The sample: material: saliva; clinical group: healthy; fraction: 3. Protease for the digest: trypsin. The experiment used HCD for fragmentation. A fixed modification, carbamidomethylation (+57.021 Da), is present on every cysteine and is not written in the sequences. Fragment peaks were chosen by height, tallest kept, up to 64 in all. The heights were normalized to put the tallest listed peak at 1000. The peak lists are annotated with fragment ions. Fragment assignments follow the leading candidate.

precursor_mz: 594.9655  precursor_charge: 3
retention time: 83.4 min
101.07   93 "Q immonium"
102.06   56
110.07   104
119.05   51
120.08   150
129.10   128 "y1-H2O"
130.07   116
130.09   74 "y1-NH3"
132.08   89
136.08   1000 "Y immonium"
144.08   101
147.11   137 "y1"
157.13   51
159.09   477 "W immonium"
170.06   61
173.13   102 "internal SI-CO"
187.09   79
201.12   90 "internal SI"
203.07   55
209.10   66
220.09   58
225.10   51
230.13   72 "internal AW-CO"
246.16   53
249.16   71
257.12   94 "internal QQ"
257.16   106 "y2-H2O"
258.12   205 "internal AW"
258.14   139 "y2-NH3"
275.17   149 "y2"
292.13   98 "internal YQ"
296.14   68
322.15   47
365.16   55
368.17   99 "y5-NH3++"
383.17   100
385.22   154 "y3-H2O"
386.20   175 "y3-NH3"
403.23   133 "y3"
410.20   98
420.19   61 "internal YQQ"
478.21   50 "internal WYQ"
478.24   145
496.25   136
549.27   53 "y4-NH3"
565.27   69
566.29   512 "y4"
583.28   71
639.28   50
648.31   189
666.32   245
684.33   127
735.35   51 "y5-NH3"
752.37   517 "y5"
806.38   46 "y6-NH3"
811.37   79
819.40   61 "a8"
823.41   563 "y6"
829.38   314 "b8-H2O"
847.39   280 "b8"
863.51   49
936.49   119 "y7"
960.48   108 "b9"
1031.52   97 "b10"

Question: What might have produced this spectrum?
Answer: ASQSISSWLAWYQQK
Probability correct: 99%

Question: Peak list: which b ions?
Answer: b8, b9 and b10.

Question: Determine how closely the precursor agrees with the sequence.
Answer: That is an error of +0.6 ppm, since the calculated m/z is 594.9652.

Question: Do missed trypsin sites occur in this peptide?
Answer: No site was missed.